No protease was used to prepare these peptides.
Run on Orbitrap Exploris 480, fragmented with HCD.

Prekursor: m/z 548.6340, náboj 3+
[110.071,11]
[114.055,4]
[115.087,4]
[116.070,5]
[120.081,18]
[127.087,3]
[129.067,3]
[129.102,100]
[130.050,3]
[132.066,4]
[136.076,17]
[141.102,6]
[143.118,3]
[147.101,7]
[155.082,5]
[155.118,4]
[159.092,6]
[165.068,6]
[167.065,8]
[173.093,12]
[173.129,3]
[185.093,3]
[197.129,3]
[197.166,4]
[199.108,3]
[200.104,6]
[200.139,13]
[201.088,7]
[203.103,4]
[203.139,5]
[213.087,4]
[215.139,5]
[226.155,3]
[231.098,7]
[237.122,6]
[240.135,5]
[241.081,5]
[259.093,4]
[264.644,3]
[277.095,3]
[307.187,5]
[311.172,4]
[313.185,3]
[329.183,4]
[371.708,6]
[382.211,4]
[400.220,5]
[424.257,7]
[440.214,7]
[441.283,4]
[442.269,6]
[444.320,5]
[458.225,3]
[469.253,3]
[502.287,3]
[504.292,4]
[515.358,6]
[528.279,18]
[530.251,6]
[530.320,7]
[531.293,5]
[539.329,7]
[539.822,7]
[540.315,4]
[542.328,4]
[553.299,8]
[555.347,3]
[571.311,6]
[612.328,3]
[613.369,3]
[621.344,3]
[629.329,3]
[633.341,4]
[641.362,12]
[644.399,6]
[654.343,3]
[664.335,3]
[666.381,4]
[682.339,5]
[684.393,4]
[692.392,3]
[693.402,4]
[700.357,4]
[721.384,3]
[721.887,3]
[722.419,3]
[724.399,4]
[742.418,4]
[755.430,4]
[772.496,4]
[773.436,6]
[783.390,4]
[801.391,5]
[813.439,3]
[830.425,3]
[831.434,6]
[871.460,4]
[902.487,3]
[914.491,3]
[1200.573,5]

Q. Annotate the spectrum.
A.
173.093 → a2
201.088 → b2
203.139 → y2
264.644 → b5(2+)
311.172 → b3-H2O
329.183 → b3
371.708 → b7(2+)
382.211 → b4-H2O
400.220 → b4
441.283 → internal KAQI
442.269 → internal EAKL
444.320 → y4
458.225 → internal EEAK
515.358 → y5
528.279 → b5
613.369 → a6
641.362 → b6
644.399 → y6
721.384 → b13(2+)
721.887 → b13(2+) 13C
724.399 → b7-H2O
742.418 → b7
755.430 → y7-H2O
773.436 → y7
871.460 → b8
902.487 → y8
1200.573 → b11

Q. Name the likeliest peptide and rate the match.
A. AEKAQITEEEAKLLA (almost certain)

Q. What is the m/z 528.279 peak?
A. The ion b5 gives the peak at m/z 528.279; it corresponds to the first 5 residues (AEKAQ), charge 1+.

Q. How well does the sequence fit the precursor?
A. The calculated value is m/z 548.6332, and the resulting error is +1.5 ppm.

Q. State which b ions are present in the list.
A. b2, b3, b4, b5, b6, b7, b8, b11 and b13.

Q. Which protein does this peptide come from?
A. Merlin (NF2, P35240), residues 385 to 399.